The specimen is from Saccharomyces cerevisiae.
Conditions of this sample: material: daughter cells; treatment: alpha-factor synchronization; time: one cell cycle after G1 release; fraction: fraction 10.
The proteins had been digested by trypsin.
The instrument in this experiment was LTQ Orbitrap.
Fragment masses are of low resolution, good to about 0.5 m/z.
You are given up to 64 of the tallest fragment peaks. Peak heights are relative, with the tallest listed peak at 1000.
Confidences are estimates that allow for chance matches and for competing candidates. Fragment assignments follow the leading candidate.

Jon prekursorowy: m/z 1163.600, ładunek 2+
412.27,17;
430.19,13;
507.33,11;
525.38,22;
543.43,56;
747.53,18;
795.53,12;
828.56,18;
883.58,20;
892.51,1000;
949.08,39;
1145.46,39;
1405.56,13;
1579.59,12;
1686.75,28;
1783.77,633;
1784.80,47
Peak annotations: 1686.75: y16+ | 1783.77: y17+ | 892.51: y17++ | 949.08: y18++ | 430.19: b5+ | 543.43: b6+ | 1579.59: b17+ | 412.27: b5-H2O+ | 525.38: b6-H2O+ | 1784.80: y17+ M+1
Candidates: {"SSAIAIPPPSPASSTNTPNLFEK": "90%"}
Molecular formula: C103H164N26O35
Backbone bonds with an ion: 4 of 22
Protein: Protein SDS24 (SDS24, P38314)
Location: 461-483
Precursor neutral mass: 2325.185 Da